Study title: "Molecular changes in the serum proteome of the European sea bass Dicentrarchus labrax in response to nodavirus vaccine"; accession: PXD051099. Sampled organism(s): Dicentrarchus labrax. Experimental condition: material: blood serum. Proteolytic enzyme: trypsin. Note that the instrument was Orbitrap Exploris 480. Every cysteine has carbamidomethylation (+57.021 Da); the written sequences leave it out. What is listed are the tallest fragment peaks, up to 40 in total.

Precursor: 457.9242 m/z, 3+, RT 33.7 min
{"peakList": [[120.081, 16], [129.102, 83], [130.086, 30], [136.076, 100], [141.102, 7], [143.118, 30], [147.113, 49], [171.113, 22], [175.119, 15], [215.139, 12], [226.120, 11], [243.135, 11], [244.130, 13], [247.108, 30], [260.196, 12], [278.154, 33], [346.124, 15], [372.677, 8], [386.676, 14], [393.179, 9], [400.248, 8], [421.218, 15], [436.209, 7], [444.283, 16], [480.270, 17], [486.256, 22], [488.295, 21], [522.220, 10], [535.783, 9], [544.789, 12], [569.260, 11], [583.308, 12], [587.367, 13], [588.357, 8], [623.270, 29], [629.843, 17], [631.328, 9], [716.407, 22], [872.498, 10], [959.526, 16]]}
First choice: LGLESGVEVGQKR
How sure: 0.99
PTMs: none
Precursor mass error: -0.7 ppm
Explained intensity: 29%
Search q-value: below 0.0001
Precursor neutral mass: 1370.751 Da
Explained peaks: 175.119: y1; 488.295: y4; 587.367: y5; 716.407: y6; 872.498: y8; 959.526: y9; 480.270: y9++; 544.789: y10++; 629.843: y12++; 171.113: b2; 535.783: y10-H2O++; 143.118: a2; 226.120: SGV-H2O internal; 244.130: SGV internal